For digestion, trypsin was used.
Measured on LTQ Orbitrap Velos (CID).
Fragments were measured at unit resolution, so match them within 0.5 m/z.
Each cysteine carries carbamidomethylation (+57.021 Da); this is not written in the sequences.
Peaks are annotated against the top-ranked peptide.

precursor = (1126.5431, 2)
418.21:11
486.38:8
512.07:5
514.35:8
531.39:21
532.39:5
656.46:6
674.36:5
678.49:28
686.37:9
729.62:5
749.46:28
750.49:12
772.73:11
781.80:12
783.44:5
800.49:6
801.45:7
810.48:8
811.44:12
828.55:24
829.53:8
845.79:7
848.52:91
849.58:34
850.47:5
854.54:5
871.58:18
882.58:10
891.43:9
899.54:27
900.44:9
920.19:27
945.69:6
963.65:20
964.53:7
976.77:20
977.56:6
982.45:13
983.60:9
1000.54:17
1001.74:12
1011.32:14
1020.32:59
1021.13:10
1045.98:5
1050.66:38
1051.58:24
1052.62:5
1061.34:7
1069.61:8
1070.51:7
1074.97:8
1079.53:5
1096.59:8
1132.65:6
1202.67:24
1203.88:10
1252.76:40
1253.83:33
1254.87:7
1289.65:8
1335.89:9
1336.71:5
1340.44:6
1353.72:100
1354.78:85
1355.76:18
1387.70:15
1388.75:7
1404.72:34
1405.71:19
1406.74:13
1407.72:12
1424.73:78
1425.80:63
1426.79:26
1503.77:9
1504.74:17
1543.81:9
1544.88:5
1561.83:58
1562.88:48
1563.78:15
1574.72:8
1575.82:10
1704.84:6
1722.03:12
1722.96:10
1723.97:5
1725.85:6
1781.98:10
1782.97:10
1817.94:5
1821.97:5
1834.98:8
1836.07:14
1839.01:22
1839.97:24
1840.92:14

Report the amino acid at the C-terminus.
R = arginine.

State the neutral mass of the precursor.
2251.072 Da, calculated as (m/z − 1.00728) × 2.

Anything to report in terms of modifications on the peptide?
No, nothing to report.

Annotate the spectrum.
mz,ion
418.21,y3+
531.39,y4+
678.49,y5+
749.46,y6+
848.52,y7+
963.65,y8+
1050.66,y9+
1252.76,y11+
1353.72,y12+
1424.73,y13+
1561.83,y14+
1781.98,y16+
891.43,y16++
1839.01,y17+
920.19,y17++
976.77,y18++
1020.32,y19++
1069.61,y20++
828.55,b8+
899.54,b9+
1000.54,b10+
1202.67,b12+
1289.65,b13+
1404.72,b14+
1503.77,b15+
1574.72,b16+
1722.03,b17+
1834.98,b18+
514.35,y4-NH3+
945.69,y8-H2O+
1543.81,y14-H2O+
1821.97,y17-NH3+
674.36,b7-NH3+
810.48,b8-H2O+
811.44,b8-NH3+
1387.70,b14-NH3+
1704.84,b17-NH3+
1817.94,b18-NH3+
800.49,a8+
871.58,a9+
882.58,b9-NH3+ or y16-H2O++
532.39,y4+ 13C
750.49,y6+ 13C
829.53,b8+ 13C
849.58,y7+ 13C
900.44,b9+ 13C
964.53,y8+ 13C
1051.58,y9+ 13C
1253.83,y11+ 13C
1354.78,y12+ 13C
1388.75,b14-NH3+ 13C
1405.71,b14+ 13C
1425.80,y13+ 13C
1562.88,y14+ 13C
1722.96,b17+ 13C
1782.97,y16+ 13C
1839.97,y17+ 13C

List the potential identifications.
NVSIGGYHATMASDVAFIQDR
Certainty: near certain
Other possibilities: none

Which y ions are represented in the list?
y3, y4, y5, y6, y7, y8, y9, y11, y12, y13, y14, y16, y17, y18, y19 and y20.